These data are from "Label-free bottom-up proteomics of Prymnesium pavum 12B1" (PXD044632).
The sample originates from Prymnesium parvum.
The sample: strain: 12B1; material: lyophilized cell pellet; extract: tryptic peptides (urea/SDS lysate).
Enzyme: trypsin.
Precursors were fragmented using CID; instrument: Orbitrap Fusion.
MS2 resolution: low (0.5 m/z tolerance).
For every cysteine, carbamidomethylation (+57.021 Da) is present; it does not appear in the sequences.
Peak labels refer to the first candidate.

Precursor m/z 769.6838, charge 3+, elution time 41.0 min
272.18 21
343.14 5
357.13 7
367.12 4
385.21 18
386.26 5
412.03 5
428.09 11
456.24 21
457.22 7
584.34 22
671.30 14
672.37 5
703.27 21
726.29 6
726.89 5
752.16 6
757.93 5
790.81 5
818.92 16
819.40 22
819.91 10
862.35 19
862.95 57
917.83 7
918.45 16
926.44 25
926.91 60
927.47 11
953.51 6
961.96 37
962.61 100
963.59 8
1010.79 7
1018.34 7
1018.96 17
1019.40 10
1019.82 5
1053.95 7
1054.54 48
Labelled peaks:
- 818.92: y15²⁺
- 862.35: y16²⁺ +S
- 926.91: y17²⁺ +Q
- 961.96: y18²⁺ +A
- 1018.96: y19²⁺ +L
- 1053.95: y20²⁺ +A
- 703.27: y20³⁺
- 272.18: b3 +AEA
- 385.21: b4 +L
- 456.24: b5 +A
- 584.34: b6 +Q
- 671.30: b7 +S
- 367.12: b4-H2O
- 386.26: b4 isotope
- 672.37: b7 isotope
Proposed peptide: AEALAQSGEQEDDRCATSVAAK (0.90)
Modified residues: only the fixed ones | Chemical formula: C91H151N29O39S | Error: -6.5 ppm | Matched intensity: 42% | Backbone bonds with an ion: 6 of 21 | Source protein: proline--tRNA ligase (AB1Y20_000648, A0AB34K5F4) | Neutral mass: 2306.030 Da | Order not fixed by the main ion series: A1-E2, G8-K22